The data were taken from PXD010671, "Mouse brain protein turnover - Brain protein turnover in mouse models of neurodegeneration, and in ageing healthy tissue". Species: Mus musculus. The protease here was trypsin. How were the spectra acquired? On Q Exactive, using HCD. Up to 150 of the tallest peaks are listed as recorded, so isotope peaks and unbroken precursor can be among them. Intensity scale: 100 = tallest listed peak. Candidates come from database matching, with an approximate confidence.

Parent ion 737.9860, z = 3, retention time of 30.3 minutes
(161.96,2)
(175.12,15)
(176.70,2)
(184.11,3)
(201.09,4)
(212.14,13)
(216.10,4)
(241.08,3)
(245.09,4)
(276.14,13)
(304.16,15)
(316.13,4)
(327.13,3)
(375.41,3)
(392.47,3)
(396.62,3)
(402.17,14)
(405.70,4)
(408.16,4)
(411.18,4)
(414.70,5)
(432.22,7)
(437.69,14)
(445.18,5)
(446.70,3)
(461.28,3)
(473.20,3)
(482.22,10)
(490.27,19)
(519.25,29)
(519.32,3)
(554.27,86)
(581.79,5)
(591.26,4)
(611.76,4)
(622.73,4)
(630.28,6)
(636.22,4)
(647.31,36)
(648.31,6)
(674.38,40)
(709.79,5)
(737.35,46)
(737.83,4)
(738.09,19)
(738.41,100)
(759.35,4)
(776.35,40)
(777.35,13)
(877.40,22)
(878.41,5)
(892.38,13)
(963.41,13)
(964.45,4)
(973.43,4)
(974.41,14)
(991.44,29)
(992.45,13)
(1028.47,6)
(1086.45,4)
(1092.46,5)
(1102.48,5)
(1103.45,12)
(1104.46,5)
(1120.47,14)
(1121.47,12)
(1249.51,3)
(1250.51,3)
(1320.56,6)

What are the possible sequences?
- M[Oxidation]KPAM[Oxidation]ETAAEENTEQSQER - 99%

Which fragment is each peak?
y1 (175.12); int. AE (201.09); b2-CH4SO (212.14); int. NT (216.10); b2 (276.14); y2 (304.16); int. PAM[Oxidation] (316.13); b7-H2O++ (402.17); b7++ (411.18); y3 (432.22); b8-H2O++ (437.69); int. PAM[Oxidation]E (445.18); b8++ (446.70); b9-H2O++ (473.20); b9++ (482.22); y4 (519.25); b5 (591.26); y5-NH3 (630.28); y5 (647.31); y5 13C (648.31); b13-H2O++ (709.79); y6 (776.35); y6 13C (777.35); y7 (877.40); y7 13C (878.41); b8 (892.38); b9 (963.41); y8-H2O (973.43); y8-NH3 (974.41); y8 (991.44); y8 13C (992.45); b10-CH4SO (1028.47); b10 (1092.46); y9-H2O (1102.48); y9-NH3 (1103.45); y9-NH3 13C (1104.46); y9 (1120.47); y9 13C (1121.47); y10 (1249.51); y10 13C (1250.51); y11 (1320.56)

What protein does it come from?
Neuronal membrane glycoprotein M6-b (Gpm6b, P35803), residues 1 to 19.

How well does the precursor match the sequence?
The m/z calculates to 737.9879, so the error is -2.6 ppm.

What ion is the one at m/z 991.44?
Peak at m/z 991.44, assigned y8: the last 8 residues (NTEQSQER), charge 1+.